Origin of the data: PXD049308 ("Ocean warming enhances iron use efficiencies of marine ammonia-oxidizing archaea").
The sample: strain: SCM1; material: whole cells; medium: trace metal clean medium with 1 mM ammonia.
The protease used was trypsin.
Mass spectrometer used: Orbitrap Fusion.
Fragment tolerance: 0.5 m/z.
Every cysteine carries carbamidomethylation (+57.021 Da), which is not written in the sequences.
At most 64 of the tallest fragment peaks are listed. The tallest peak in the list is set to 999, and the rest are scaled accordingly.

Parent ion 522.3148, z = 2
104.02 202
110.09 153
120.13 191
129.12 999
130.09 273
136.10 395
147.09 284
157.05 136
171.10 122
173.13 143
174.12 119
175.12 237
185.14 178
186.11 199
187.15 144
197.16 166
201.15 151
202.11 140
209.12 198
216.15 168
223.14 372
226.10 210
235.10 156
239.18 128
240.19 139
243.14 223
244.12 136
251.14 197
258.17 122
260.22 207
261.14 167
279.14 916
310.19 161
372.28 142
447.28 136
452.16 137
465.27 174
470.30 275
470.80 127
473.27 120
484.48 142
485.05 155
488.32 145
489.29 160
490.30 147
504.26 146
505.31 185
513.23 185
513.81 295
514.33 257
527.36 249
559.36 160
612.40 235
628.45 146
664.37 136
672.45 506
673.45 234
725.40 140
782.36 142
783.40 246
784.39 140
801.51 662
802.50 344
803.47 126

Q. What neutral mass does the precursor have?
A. With 1.00728 as the proton mass, (m/z − 1.00728) × 2 = 1042.615 Da.

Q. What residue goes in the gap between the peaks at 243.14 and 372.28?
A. The gap comes to 129.14. The residue that fits is glutamate (E), residue mass 129.04.

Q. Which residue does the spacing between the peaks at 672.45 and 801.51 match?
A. The gap amounts to 129.06; the matching residue is glutamate (E) at residue mass 129.04.

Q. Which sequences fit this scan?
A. NKELATIVR 0.99

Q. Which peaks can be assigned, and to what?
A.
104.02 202 unknown
110.09 153 unknown
120.13 191 unknown
129.12 999 unknown
130.09 273 unknown
136.10 395 unknown
147.09 284 unknown
157.05 136 y1-H2O
171.10 122 unknown
173.13 143 unknown
174.12 119 unknown
175.12 237 y1
185.14 178 unknown
186.11 199 unknown
187.15 144 unknown
197.16 166 unknown
201.15 151 unknown
202.11 140 unknown
209.12 198 unknown
216.15 168 unknown
223.14 372 unknown
226.10 210 b2-NH3
235.10 156 unknown
239.18 128 unknown
240.19 139 unknown
243.14 223 b2
244.12 136 unknown
251.14 197 unknown
258.17 122 unknown
260.22 207 unknown
261.14 167 unknown
279.14 916 b5 2+
310.19 161 unknown
372.28 142 b3
447.28 136 unknown
452.16 137 unknown
465.27 174 unknown
470.30 275 unknown
470.80 127 unknown
473.27 120 unknown
484.48 142 unknown
485.05 155 unknown
488.32 145 y4
489.29 160 unknown
490.30 147 unknown
504.26 146 unknown
505.31 185 unknown
513.23 185 prec-H2O 2+
513.81 295 unknown
514.33 257 unknown
527.36 249 unknown
559.36 160 y5
612.40 235 unknown
628.45 146 unknown
664.37 136 unknown
672.45 506 y6
673.45 234 y6 iso1
725.40 140 unknown
782.36 142 unknown
783.40 246 unknown
784.39 140 unknown
801.51 662 y7
802.50 344 y7 iso1
803.47 126 unknown

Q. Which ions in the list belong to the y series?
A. y1, y4, y5, y6 and y7.

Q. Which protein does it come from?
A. Large ribosomal subunit protein uL30 (rpl30, A9A597), residues 144 to 152.

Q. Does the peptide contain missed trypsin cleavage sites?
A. Cleavage did not occur after K2; the total is 1.